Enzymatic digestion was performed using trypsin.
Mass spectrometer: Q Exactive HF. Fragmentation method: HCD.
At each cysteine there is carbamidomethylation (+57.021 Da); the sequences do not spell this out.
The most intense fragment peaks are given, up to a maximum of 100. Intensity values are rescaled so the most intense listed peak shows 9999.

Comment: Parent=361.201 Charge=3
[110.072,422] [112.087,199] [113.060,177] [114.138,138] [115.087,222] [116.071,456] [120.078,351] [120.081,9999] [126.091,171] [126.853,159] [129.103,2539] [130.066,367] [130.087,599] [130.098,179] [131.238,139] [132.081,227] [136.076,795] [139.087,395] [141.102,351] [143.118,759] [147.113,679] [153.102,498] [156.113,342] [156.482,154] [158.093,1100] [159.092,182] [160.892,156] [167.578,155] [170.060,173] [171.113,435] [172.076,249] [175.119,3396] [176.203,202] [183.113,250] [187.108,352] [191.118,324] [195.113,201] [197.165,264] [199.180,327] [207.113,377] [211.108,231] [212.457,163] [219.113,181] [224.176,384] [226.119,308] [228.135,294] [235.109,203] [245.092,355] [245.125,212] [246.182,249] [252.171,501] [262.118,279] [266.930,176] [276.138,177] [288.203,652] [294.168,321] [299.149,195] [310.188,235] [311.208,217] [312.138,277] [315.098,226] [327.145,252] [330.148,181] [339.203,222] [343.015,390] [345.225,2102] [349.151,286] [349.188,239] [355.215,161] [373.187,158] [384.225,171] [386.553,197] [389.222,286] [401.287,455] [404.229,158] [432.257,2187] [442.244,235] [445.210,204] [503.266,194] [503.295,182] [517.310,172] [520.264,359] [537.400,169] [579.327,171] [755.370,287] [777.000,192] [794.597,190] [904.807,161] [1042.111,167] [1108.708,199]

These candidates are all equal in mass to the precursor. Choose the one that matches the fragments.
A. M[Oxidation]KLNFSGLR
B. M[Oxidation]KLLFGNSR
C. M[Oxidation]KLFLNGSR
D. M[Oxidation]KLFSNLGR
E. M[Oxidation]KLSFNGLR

The answer is A. How many b and y ions does each candidate match? 9 for A, 4 for B, 4 for C, 5 for D and 6 for E.

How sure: secure
Identified fragments:
m/z 112.087: immonium R-NH3
m/z 120.081: immonium F
m/z 143.118: int. GL-CO
m/z 158.093: y1-NH3
m/z 171.113: int. GL
m/z 175.119: y1
m/z 195.113: b3++
m/z 207.113: int. FS-CO
m/z 228.135: int. LN
m/z 235.109: int. FS
m/z 262.118: int. NF
m/z 276.138: b2
m/z 288.203: y2
m/z 345.225: y3
m/z 349.151: int. NFS
m/z 389.222: b3
m/z 432.257: y4
m/z 503.266: b4
m/z 503.295: int. KLNF
m/z 579.327: y5